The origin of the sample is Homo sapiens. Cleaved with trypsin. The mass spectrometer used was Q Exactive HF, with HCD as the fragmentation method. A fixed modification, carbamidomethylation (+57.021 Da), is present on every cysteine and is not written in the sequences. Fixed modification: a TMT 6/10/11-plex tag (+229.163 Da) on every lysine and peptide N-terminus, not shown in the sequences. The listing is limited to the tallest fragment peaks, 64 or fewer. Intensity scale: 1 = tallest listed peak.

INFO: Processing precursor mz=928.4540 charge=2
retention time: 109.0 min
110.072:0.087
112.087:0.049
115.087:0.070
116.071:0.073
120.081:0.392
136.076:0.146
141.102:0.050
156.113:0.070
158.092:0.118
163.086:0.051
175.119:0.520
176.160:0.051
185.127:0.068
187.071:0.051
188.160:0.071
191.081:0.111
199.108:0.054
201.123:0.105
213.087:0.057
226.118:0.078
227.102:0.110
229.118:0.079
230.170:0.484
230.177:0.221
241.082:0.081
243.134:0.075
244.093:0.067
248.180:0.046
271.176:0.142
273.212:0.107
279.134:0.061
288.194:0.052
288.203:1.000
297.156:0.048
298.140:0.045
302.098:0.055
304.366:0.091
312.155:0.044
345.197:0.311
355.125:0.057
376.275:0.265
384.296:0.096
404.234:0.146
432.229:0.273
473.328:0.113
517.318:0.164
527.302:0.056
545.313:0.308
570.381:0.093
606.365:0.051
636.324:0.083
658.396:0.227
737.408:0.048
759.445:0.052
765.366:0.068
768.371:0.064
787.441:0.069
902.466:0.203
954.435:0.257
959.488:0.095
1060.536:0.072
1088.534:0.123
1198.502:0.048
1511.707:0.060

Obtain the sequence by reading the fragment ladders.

The neutral mass calculated from the precursor m/z 928.4540 and charge 2+ is 1854.893 Da.

For the y series, read from the C-terminus and start from water plus a proton (19.018):
y1 175.119: +156.101 = R
y2 288.203: +113.084 = L/I
y ion 768.371: +480.168 = a gap that this step does not resolve
y ion 954.435: +186.064 = perhaps W, or A + D, or E + G (order unknown)
y ion 1198.502: +244.067 = perhaps D + E (order unknown)
y ion 1511.707: +313.205 = a gap that this step does not resolve
The gap from the last y ion to the whole peptide (MH+) is 344.19, which corresponds to D with the terminal +229.16

Stepping through the b ions from the N-terminus, beginning from a proton (1.007):
b1 345.197: +344.190 = D with the terminal +229.16
b2 432.229: +87.032 = S
b3 545.313: +113.084 = L/I
b4 658.396: +113.083 = L/I
b5 787.441: +129.045 = tentatively E
b6 902.466: +115.025 = D
b7 959.488: +57.022 = G
b8 1088.534: +129.046 = E

These steps get as far as DSLL<gap 129.045>DGE<gap 480.168>LR, leaving the gaps open. I and L are not distinguished.

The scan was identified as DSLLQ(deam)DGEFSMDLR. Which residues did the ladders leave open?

129.045: Q(deam), 129.043 by calculation
480.168: FSMD, 480.168 by calculation
Whole peptide: calculated 1854.887 Da, measured 1854.893.

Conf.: very high, 99%
Assignments: [(112.087, "imm(R-NH3)"), (120.081, "imm(F)"), (158.092, "y(1)-NH3"), (175.119, "y(1)"), (187.071, "int. GE"), (201.123, "int. SL"), (229.118, "int. DL"), (230.170, "tag ion"), (243.134, "int. LQ(deam)"), (271.176, "y(2)-NH3"), (288.203, "y(2)"), (302.098, "int. Q(deam)DG"), (345.197, "b(1)"), (404.234, "a(2)"), (432.229, "b(2)"), (517.318, "a(3)"), (527.302, "b(3)-H2O"), (545.313, "b(3)"), (658.396, "b(4)"), (759.445, "a(5)"), (768.371, "y(6)"), (787.441, "b(5)"), (902.466, "b(6)"), (954.435, "y(8)"), (959.488, "b(7)"), (1060.536, "a(8)"), (1088.534, "b(8)"), (1198.502, "y(10)"), (1511.707, "y(13)")]